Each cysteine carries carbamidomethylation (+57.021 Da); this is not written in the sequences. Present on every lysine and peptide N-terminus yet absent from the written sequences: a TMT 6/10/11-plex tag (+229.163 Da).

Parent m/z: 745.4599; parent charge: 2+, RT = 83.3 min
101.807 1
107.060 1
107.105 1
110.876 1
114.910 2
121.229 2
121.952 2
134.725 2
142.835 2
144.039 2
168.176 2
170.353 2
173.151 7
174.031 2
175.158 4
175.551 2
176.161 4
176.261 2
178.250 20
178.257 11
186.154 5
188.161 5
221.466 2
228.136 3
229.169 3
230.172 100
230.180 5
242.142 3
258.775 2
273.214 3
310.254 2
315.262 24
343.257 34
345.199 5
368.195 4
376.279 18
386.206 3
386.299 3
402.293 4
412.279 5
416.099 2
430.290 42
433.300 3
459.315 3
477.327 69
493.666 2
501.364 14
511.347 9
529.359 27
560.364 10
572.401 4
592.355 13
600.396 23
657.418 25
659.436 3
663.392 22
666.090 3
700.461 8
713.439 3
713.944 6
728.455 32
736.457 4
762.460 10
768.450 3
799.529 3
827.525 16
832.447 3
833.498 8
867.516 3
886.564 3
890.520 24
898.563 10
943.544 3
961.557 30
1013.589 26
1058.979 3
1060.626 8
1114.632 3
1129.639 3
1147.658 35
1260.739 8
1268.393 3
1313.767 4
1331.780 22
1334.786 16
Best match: ISVAGAVADTK
Confidence in the match: almost certain, 99%
Runners-up: none
Formula: C60[13C]8H118N14[15N]2O20 | Calculated monoisotopic mass: 1488.8917 Da | Error: +9.1 ppm | Matched intensity: 76% | Protein's organism: Desulfitobacterium hafniense | Residues the ladder does not order: none
Fragment matches:
intact tag	230.172
y2	477.327
b2	430.290
y10	1147.658
b1	343.257
b6	728.455
y8	961.557
b3	529.359
b9	1013.589
b5	657.418
a1	315.262
y7	890.520
b4	600.396
y4	663.392
y1	376.279
b7	827.525
a3	501.364
y3	592.355
y5	762.460
b8	898.563
b3-18	511.347
y9	1060.626
a6	700.461
y6	833.498
b2-18	412.279
a2	402.293
prec-18(2+)	736.457
a4	572.401
y10-18	1129.639
b10	1114.632
a7	799.529
y2-18	459.315
internal VAG	228.136
y8-18	943.544

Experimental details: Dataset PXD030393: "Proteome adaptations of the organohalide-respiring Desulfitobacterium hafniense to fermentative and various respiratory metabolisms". Sample species: Desulfitobacterium hafniense DCB-2. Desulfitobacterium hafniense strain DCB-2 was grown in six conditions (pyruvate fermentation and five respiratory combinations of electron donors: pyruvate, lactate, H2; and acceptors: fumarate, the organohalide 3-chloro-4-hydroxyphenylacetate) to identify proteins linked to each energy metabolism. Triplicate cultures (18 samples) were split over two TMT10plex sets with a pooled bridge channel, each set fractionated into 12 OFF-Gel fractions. Experimental condition: strain: DCB-2; material: cells; extract: OFF-Gel peptide fraction; fraction: 03. Protein cleavage by trypsin. The mass spectrometer used was Orbitrap Fusion Lumos, with HCD as the fragmentation method.